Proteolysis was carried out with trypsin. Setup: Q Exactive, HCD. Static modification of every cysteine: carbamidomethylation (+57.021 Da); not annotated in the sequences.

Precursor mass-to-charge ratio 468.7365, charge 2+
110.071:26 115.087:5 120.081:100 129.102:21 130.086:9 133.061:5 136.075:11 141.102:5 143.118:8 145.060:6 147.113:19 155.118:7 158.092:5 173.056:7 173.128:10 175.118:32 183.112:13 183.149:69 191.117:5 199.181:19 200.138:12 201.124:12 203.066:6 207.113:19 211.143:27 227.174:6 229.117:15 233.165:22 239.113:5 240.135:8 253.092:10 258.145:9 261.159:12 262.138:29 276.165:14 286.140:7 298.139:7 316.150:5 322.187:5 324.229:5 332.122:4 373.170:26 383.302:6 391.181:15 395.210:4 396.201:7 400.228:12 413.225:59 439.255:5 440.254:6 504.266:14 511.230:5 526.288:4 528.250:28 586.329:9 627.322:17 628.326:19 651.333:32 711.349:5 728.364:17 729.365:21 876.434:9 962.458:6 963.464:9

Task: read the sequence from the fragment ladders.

Precursor (2+) at m/z 468.7365: neutral mass 935.458 Da.

y series, C-terminal residue first, counted from water plus a proton (19.018):
y1 147.113: +128.095 = K
y2 262.138: +115.025 = D
y3 391.181: +129.043 = E
y4 504.266: +113.085 = L/I
y5 651.333: +147.067 = F
What remains between the final y ion and the whole peptide (MH+)? 285.13 = possibly E + R, or V + W (order not shown)

From the N-terminus, the b series, with one proton (1.007) as its origin:
b2 173.056: +172.049 = possibly D + G (order not shown)
b3 286.140: +113.084 = L/I

Combined: {172.049}LFLEDK. These steps give only the mass of each gap. L is written for L/I.

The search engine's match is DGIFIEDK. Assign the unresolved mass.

DG weighs 172.048, for the gap of 172.049.
Peptide mass: 935.460 Da (calculated).

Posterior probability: 0.99
Fragment annotation:
| m/z | ion |
|---|---|
| 120.08 | Imm-F |
| 129.10 | y1-18 |
| 130.09 | y1-17 |
| 145.06 | a2 |
| 147.11 | y1 |
| 173.06 | b2 |
| 258.15 | a3 |
| 262.14 | y2 |
| 286.14 | b3 |
| 373.17 | y3-18 |
| 391.18 | y3 |
| 504.27 | y4 |
| 651.33 | y5 |